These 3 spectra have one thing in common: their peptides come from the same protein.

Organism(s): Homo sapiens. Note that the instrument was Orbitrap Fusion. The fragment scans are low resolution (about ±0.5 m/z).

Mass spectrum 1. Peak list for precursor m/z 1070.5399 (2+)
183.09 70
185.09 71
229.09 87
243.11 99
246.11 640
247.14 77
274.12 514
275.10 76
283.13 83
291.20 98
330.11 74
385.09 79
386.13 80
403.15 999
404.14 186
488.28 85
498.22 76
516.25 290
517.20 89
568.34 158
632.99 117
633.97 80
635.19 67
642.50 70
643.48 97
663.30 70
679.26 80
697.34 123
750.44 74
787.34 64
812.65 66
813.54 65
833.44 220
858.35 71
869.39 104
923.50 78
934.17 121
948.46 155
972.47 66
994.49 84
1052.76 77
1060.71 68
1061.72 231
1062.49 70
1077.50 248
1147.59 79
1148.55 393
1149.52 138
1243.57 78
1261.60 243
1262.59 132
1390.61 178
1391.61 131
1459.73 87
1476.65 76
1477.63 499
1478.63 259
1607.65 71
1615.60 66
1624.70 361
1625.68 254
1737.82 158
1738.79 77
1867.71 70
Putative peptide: C[+57.0215]LELFSELAEDK[+8.0142]ENYK[+8.0142]K[+8.0142]
Certainty: 0.99
Assigned peaks: 403.15 [b3], 246.11 [a2], 274.12 [b2], 1477.63 [y12], 1148.55 [y9], 1624.70 [y13], 516.25 [b4], 1478.63 [y12 13C], 1625.68 [y13 13C], 1077.50 [y8], 1261.60 [y10], 1061.72 [prec-H2O++], 833.44 [y6], 404.14 [b3 13C], 1390.61 [y11], 1737.82 [y14], 568.34 [y4], 948.46 [y7], 1149.52 [y9 13C], 1262.59 [y10 13C], 1391.61 [y11 13C], 697.34 [y5], 934.17 [y15++], 869.39 [y14++], 291.20 [y2], 517.20 [b4 13C], 1459.73 [y12-H2O], 488.28 [a4], 679.26 [y5-H2O], 386.13 [b3-NH3], 385.09 [b3-H2O], 1243.57 [y10-H2O], 1738.79 [y14 13C], 498.22 [b4-H2O], 750.44 [b6], 1607.65 [y13-NH3], 663.30 [b5]

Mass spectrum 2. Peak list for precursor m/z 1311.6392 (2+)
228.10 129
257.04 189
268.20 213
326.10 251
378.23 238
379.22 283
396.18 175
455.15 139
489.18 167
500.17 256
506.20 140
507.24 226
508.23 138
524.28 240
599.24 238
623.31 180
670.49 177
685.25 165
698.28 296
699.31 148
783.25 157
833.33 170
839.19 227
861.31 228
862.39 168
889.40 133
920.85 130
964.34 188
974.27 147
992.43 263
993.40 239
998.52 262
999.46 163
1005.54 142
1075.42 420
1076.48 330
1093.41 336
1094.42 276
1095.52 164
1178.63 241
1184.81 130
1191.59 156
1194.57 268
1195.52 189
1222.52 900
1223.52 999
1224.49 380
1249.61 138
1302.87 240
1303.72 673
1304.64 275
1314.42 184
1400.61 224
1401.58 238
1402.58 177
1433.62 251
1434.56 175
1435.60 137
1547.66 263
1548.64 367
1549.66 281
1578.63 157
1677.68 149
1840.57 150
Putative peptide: R[+10.0083]GFEVVYMTEPIDEYC[+57.0215]VQQLK[+8.0142]
Certainty: 0.99
Assigned peaks: 1222.52 [b10], 1303.72 [y10], 1075.42 [y8], 1093.41 [b9], 1076.48 [y8 13C], 698.28 [b6], 379.22 [y3-NH3], 1094.42 [b9 13C], 1304.64 [y10 13C], 1547.66 [b13], 992.43 [b8], 500.17 [b4], 524.28 [y4], 1302.87 [prec-H2O++], 1401.58 [y11 13C], 378.23 [y3-H2O], 599.24 [b5], 861.31 [b7], 507.24 [y4-NH3], 1400.61 [y11], 268.20 [y2], 964.34 [a8], 623.31 [y5], 396.18 [y3], 833.33 [a7], 783.25 [y6], 699.31 [b6 13C], 506.20 [y4-H2O]

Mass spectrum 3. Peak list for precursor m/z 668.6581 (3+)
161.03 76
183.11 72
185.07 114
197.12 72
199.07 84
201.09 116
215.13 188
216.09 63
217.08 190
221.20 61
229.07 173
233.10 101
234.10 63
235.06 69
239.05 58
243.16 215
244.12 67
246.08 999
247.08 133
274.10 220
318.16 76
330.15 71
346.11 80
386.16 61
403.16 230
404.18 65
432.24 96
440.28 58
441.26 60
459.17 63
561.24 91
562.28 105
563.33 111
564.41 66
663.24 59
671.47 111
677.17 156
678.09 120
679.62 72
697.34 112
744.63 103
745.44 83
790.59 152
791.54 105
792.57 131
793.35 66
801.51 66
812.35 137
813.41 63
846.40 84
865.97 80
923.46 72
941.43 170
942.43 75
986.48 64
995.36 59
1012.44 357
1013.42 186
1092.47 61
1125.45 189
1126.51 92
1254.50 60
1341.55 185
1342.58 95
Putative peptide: C[+57.0215]LELFSELAEDK[+8.0142]ENYK[+8.0142]
Certainty: 0.99
Assigned peaks: 246.08 [a2], 1012.44 [y8], 403.16 [b3], 274.10 [b2], 217.08 [y3++], 1125.45 [y9], 1013.42 [y8 13C], 1341.55 [y11], 941.43 [y7], 812.35 [y6], 792.57 [y13-H2O++], 697.34 [y5], 671.47 [y11++], 563.33 [y9++], 744.63 [y12++], 432.24 [y3], 1342.58 [y11 13C], 1126.51 [y9 13C], 561.24 [y4], 865.97 [y14++], 318.16 [y2], 942.43 [y7 13C], 923.46 [y7-H2O], 801.51 [y13++], 404.18 [b3 13C], 813.41 [y6 13C], 1254.50 [y10], 663.24 [b5]

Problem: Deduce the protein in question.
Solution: Heat shock protein HSP 90-beta (HSP90AB1, P08238).

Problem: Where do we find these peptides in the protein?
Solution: CLELFSELAEDKENYK (412-427), CLELFSELAEDKENYKK (412-428), RGFEVVYMTEPIDEYCVQQLK (506-526).

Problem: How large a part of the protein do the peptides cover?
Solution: 38 of 724 residues; coverage 5%.